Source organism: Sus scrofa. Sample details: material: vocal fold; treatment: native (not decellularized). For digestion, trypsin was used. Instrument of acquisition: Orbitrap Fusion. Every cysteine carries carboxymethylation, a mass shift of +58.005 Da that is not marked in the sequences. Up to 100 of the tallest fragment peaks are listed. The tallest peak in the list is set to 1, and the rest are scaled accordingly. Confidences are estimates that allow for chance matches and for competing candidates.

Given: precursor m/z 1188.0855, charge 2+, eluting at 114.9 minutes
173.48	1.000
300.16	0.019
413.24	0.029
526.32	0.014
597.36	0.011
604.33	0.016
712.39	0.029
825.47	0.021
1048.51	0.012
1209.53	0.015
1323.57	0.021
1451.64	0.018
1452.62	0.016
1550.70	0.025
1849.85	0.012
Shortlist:
1) AVELLADIVQNCSLEDSQIEK - 99%
Modifications: only the fixed ones | Molecular formula: C100H167N25O39S | Calculated mass: 2374.1574 Da | Intensity explained: 19% | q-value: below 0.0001 | Protein: Cytochrome b-c1 complex subunit 1, mitochondrial (UQCRC1, A0A4X1T0P2) | Organism: Sus scrofa
Identified fragments: 300.16 b3, 413.24 b4, 526.32 b5, 597.36 b6, 604.33 y5, 712.39 b7, 825.47 b8, 1048.51 y9, 1209.53 y10, 1323.57 y11, 1451.64 y12, 1550.70 y13, 1849.85 y16